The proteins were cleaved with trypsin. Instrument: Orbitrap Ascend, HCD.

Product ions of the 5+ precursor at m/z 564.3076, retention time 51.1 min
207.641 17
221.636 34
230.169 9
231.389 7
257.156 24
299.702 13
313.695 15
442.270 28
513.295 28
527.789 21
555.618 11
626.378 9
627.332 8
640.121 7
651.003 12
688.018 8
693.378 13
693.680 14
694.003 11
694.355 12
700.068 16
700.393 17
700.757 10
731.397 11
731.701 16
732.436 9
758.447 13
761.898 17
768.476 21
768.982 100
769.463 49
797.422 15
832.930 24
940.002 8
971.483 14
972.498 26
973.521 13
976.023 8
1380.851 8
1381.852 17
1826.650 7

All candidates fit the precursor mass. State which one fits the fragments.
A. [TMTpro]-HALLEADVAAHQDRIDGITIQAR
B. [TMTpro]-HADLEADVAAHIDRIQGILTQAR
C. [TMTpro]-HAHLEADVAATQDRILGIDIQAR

[TMTpro]-HALLEADVAAHQDRIDGITIQAR, labeled A.

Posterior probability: 99%
Fragment matches:
* 221.636 = b1++
* 257.156 = b2++
* 313.695 = b3++
* 442.270 = b1
* 527.789 = b7++
* 555.618 = y15+++
* 626.378 = b3
* 693.378 = y12++
* 693.680 = y19+++
* 731.397 = y20+++
* 758.447 = y7
* 761.898 = y13++
* 797.422 = y14++
* 832.930 = y15++
* 940.002 = y17++